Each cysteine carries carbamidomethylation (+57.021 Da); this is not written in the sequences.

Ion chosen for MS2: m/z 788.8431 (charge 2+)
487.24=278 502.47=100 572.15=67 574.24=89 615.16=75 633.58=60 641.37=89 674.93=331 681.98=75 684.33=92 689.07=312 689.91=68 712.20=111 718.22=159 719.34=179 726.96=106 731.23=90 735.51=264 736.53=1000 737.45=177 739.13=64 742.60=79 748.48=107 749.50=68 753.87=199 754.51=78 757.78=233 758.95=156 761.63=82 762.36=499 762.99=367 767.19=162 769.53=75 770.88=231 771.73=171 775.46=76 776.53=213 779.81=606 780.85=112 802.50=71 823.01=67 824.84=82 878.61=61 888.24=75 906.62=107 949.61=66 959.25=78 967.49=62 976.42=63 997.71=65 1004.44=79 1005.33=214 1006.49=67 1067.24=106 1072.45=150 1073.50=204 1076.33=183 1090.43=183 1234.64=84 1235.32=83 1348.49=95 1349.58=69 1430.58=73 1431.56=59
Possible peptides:
1. VELDDNDSN[Deamidated]SPGWK 80%
2. VELDDN[Deamidated]DSNSPGWK 20%
The site of the modification is ambiguous.
Protein match: Proline--tRNA ligase (proS, A0AAC9W351)
Protein positions: 324-337
Observed mass: 1575.672 Da
Assigned peaks (top candidate): y4 487.24 | b5 572.15 | y5 574.24 | y12 2+ 674.93 | y6 689.07 | y6 13C 689.91 | y7 776.53 | precursor-H2O 2+ 779.81 | b8 888.24 | y9 1005.33 | y9 13C 1006.49 | b10-H2O 1072.45 | b10-NH3 1073.50 | b10 1090.43 | y11 1235.32 | y12 1348.49 | y12 13C 1349.58 | b13 1430.58 | b13 13C 1431.56

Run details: Biological source: Eubacterium limosum. Experimental condition: strain: ATCC 8486; genome: CP019962.1; material: cells; treatment: gamma-butyrobetaine as growth substrate; dose: 50 mM; medium: defined anaerobic low salt medium. For digestion, trypsin was used. Measurements were performed with Orbitrap Fusion as the instrument. Fragment masses are of low resolution, good to about 0.5 m/z.